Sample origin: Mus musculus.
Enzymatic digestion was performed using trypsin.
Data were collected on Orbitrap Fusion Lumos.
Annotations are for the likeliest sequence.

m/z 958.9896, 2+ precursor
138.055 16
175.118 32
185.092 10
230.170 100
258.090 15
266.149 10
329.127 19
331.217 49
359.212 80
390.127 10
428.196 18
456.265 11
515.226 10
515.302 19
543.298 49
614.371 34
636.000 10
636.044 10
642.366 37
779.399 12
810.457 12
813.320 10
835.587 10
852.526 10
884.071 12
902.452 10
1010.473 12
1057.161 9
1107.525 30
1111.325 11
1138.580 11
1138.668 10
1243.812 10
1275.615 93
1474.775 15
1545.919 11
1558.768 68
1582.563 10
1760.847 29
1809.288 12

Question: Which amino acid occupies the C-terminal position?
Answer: Arginine, symbol R.

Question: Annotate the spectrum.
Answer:
175.118  y1
779.399  y7
1010.473  y9
1107.525  y10
1275.615  y12
1558.768  y15
359.212  b1
456.265  b2
543.298  b3
642.366  b4
810.457  b6
1138.580  b9
331.217  a1
515.302  a3
614.371  a4
185.092  internal-PS
258.090  internal-PC[Carbamidomethyl]
266.149  internal-PAP
329.127  internal-APC[Carbamidomethyl]
428.196  internal-PC[Carbamidomethyl]AV
515.226  internal-PC[Carbamidomethyl]AVS
230.170  tag ion

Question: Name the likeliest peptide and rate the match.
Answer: [TMT6plex]-EPSVPAPC[Carbamidomethyl]AVSAAFER [99%]

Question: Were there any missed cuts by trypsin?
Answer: The peptide contains none.

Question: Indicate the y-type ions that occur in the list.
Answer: y1, y7, y9, y10, y12 and y15.

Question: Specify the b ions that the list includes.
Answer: b1, b2, b3, b4, b6 and b9.